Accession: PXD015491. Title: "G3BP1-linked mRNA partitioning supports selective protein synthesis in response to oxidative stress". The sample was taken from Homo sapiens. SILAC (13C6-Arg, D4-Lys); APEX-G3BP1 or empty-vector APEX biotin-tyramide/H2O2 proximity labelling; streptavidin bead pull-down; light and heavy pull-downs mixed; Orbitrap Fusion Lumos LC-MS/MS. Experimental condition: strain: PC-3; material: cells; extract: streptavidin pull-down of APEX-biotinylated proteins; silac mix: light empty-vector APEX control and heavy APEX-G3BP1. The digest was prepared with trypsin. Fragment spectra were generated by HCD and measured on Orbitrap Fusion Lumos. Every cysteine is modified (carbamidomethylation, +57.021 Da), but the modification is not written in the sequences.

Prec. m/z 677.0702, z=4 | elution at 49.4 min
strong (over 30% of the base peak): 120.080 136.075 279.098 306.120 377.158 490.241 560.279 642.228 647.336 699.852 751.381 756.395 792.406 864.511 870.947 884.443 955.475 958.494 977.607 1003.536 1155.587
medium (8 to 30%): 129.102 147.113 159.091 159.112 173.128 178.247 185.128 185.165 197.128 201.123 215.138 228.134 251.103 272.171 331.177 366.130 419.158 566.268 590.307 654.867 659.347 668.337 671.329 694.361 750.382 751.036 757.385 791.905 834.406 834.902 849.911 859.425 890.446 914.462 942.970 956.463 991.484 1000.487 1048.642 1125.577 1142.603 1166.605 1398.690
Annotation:
y4 566.268
y5 +K 694.361
y6 +W(kyn) 884.443
y7 +A 955.475
y9 +TV 1155.587
y10++ +W 671.329
y11 +G 1398.690
y11++ 699.852
y12++ +L 756.395
y13++ +A 791.905
y15++ +GT 870.947
y16++ +S 914.462
y17++ +G 942.970
y18++ +D 1000.487
b2 +YD 279.098
b3 +S 366.130
y18-H2O++ 991.484
b4-H2O 419.158
a2 251.103
immonium Y 136.075
immonium W 159.091
y13++ 13C 792.406
Call: YDSAPATDGSGTALGWTVAW(kyn)KNNYR (0.90)
Modified residues: oxidation to kynurenine on W20; Elemental formula: C119H173N33O40; Theoretical neutral mass: 2704.2518 Da; Error: -0.0 ppm; Cleavages seen: 15 of 24; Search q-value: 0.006; Precursor neutral mass: 2704.252 Da; Order taken from the database: Y1-D2, A4-T7, G11-T12, T17-V18, N22-R25